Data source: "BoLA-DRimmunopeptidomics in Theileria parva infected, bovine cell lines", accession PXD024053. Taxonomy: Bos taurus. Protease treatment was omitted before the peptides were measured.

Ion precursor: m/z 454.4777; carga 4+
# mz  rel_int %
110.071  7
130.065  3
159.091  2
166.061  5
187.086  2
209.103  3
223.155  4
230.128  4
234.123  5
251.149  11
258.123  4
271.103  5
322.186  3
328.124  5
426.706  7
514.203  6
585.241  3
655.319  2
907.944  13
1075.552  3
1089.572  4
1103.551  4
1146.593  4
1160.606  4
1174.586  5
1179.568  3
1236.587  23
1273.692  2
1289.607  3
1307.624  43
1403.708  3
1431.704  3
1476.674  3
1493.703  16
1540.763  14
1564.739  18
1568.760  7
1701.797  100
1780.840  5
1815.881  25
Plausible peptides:
1. LHAWAGYRKFAWGHD (prob. 0.99)
Modified residues: none
Precursor mass error: +0.9 ppm
Intensity explained: 72%
Bond coverage: 10 of 14
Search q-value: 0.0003
Identified fragments: {"y14": 1701.797, "y11": 1307.624, "y10": 1236.587, "y13": 1564.739, "y12": 1493.703, "precursor^2+": 907.944, "b2": 251.149, "imm(H)": 110.071, "y4": 514.203, "y3": 328.124, "y2": 271.103, "int(AW)": 258.123, "int(AW-CO)": 230.128, "a2": 223.155, "int(HA)": 209.103, "y5": 585.241, "y12-NH3": 1476.674, "y11-H2O": 1289.607, "b3": 322.186, "y9": 1179.568, "imm(W)": 159.091}